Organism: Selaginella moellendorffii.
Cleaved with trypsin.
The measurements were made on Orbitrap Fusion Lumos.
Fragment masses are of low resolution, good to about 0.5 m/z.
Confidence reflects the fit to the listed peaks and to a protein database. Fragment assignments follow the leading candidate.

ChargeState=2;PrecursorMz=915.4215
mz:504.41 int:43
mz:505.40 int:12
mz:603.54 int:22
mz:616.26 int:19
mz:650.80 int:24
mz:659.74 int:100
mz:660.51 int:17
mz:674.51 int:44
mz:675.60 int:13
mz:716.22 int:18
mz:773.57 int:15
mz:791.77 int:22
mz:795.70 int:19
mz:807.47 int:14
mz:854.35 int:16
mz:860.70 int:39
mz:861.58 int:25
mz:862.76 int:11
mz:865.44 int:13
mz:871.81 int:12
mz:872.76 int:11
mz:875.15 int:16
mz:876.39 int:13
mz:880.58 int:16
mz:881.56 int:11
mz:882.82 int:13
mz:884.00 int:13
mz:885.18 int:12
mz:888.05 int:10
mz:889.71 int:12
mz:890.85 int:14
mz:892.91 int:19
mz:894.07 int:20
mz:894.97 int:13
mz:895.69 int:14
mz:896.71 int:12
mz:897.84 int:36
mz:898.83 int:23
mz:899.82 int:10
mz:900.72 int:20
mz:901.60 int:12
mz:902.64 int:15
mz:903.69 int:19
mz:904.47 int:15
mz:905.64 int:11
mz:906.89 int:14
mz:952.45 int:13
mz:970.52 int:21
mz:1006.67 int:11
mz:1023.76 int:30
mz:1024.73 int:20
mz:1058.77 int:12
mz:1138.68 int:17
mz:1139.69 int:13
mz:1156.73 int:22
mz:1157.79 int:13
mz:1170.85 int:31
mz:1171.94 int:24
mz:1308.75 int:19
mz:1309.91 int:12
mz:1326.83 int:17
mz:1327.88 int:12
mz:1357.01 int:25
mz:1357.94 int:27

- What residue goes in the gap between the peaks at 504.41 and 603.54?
  The gap comes to 99.13. The residue that fits is valine (V), residue mass 99.07.

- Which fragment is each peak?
  504.41 -> y4, 603.54 -> y5, 674.51 -> y6, 773.57 -> y7, 860.70 -> y8, 1023.76 -> y9, 1170.85 -> y10, 1357.01 -> y12, 807.47 -> b8, 970.52 -> b9, 1156.73 -> b11, 1326.83 -> b13, 1006.67 -> y9-17, 1138.68 -> b11-18, 1308.75 -> b13-18, 906.89 -> parent-18(2+), 505.40 -> y4 13C, 675.60 -> y6 13C, 861.58 -> y8 13C, 1024.73 -> y9 13C, 1139.69 -> b11-18 13C, 1157.79 -> b11 13C, 1171.94 -> y10 13C, 1309.91 -> b13-18 13C, 1327.88 -> b13 13C

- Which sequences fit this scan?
  1) GDDSVGEFYSVAVTNNR	99%